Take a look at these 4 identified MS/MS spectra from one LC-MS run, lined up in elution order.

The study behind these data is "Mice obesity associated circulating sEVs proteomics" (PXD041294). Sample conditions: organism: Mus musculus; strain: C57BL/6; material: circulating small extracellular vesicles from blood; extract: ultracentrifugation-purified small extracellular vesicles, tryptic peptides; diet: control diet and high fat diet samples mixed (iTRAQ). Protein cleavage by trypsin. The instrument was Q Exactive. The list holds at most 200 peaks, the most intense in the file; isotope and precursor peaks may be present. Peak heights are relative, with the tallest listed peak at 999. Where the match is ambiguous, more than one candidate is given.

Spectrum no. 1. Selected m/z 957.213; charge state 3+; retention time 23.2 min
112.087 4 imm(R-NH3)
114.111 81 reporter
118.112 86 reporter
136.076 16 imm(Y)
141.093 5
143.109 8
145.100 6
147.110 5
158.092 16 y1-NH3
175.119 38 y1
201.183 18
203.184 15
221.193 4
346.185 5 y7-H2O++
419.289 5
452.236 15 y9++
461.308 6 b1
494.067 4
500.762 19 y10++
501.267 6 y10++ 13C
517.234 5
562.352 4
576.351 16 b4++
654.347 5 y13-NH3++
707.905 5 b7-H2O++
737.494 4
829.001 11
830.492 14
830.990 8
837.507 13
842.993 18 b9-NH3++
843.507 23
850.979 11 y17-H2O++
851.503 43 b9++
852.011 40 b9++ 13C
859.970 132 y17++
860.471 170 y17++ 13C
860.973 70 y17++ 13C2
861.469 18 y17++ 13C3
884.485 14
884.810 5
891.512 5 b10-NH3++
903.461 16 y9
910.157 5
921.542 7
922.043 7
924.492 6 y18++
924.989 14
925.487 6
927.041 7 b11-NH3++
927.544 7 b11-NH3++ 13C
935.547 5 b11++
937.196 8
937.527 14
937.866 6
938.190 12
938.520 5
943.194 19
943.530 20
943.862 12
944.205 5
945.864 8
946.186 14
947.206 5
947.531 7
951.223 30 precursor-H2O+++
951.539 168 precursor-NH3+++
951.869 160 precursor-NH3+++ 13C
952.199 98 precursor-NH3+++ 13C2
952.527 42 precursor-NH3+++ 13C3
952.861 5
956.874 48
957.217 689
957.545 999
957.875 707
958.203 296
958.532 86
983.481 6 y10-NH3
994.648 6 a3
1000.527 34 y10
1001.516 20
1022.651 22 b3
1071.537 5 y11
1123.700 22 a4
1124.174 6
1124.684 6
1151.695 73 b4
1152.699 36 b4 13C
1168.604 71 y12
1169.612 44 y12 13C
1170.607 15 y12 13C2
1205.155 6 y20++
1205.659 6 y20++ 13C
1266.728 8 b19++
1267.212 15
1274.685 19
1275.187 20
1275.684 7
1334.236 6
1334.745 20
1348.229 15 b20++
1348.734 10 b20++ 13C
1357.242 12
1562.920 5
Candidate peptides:
1. (+304.21)-RK(+304.21)EEPPSLRPAPPPISGGGYR (fairly confident, 90%)
PTMs: an iTRAQ 8-plex tag on the N-terminus and an iTRAQ 8-plex tag on K2 | Monoisotopic mass: 2868.6184 Da

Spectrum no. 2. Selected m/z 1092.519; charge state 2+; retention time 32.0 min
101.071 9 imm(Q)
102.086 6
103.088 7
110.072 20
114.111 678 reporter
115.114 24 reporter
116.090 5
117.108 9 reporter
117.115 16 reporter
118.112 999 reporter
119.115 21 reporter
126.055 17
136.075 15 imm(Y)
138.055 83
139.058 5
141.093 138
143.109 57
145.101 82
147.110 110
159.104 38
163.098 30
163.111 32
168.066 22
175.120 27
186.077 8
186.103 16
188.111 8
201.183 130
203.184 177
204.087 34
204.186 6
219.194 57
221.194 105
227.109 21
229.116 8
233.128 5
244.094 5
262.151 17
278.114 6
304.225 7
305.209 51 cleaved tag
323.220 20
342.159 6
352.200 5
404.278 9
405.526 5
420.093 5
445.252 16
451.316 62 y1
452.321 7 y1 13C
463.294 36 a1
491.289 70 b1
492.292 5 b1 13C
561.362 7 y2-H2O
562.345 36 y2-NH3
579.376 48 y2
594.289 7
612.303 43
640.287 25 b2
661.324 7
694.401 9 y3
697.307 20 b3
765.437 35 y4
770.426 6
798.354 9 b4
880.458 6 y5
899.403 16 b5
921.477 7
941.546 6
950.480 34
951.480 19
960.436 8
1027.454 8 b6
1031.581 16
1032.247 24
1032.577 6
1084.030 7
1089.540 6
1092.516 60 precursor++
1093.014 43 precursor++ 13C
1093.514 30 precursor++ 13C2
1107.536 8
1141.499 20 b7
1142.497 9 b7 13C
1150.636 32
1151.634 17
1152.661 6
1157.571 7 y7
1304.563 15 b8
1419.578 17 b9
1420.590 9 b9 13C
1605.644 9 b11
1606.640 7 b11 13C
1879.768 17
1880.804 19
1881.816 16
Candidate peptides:
1. [+304.2054]-WC[+45.9877]GTTQNYDADQK[+304.2054] (fairly confident, 90%)

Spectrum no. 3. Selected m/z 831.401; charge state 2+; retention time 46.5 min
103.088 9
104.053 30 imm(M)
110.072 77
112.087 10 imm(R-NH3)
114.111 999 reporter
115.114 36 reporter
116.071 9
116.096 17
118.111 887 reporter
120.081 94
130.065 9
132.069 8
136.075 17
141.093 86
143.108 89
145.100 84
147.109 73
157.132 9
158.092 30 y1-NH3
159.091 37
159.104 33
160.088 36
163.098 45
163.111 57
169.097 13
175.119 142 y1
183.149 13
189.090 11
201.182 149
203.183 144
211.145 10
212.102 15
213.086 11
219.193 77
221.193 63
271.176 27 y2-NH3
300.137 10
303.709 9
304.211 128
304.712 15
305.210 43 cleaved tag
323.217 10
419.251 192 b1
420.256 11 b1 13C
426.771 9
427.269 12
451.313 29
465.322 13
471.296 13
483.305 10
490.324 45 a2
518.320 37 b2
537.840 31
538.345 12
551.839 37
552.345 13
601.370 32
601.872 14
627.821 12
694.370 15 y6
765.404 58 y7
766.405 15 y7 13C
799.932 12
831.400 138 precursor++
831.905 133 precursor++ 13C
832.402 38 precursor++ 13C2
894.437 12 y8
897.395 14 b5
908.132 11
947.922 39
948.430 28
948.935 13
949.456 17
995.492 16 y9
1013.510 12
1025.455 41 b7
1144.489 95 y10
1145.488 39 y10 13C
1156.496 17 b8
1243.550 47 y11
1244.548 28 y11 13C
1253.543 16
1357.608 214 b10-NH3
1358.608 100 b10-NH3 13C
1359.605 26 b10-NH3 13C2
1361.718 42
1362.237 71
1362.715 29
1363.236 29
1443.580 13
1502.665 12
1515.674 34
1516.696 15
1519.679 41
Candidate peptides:
1. [+304.2054]-NVC[+45.9877]TEAGMFAIR (fairly confident, 90%)

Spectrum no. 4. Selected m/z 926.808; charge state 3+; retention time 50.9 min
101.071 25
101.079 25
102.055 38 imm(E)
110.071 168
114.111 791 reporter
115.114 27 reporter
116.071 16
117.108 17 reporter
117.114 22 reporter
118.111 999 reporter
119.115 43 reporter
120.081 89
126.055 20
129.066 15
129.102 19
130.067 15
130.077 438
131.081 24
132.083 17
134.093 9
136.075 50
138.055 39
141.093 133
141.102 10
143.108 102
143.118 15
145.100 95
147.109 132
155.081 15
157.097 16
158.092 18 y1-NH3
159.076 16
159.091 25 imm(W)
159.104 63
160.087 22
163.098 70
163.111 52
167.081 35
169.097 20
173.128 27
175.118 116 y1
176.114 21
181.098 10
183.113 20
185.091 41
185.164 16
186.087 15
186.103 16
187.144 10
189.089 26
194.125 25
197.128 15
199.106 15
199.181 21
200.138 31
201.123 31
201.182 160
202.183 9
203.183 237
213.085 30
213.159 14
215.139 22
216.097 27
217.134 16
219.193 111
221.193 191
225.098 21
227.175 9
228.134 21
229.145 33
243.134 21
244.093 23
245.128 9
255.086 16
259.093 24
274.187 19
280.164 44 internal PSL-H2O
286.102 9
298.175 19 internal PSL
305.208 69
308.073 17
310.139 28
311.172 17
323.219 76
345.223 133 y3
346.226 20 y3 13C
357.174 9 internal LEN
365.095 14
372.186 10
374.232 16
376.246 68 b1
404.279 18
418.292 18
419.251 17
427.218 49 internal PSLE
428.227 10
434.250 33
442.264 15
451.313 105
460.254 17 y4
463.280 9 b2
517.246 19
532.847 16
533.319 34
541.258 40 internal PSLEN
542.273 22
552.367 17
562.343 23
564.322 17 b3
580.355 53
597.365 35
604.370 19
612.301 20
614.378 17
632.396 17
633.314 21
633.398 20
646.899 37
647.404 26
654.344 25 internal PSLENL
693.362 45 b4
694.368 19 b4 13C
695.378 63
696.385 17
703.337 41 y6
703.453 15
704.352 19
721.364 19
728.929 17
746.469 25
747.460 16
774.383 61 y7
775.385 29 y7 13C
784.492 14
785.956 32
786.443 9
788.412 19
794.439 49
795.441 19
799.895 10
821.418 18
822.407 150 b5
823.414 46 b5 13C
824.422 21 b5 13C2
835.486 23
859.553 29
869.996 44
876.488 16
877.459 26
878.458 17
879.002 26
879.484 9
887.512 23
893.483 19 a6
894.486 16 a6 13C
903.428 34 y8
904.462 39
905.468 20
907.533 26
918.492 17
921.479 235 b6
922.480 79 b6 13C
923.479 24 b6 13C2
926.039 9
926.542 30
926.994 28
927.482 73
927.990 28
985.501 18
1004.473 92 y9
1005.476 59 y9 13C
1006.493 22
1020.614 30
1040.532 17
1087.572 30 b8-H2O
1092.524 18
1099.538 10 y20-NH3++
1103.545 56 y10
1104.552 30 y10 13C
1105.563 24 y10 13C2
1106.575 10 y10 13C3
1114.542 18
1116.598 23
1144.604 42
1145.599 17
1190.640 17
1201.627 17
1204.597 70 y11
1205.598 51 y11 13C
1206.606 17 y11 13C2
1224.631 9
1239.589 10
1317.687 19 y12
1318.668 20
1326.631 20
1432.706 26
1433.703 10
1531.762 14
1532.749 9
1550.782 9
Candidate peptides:
1. (+304.21)-ASTEEVPSLENLTVTEAGWDGLR (confident, 99%)
PTMs: an iTRAQ 8-plex tag on the N-terminus | Monoisotopic mass: 2777.4026 Da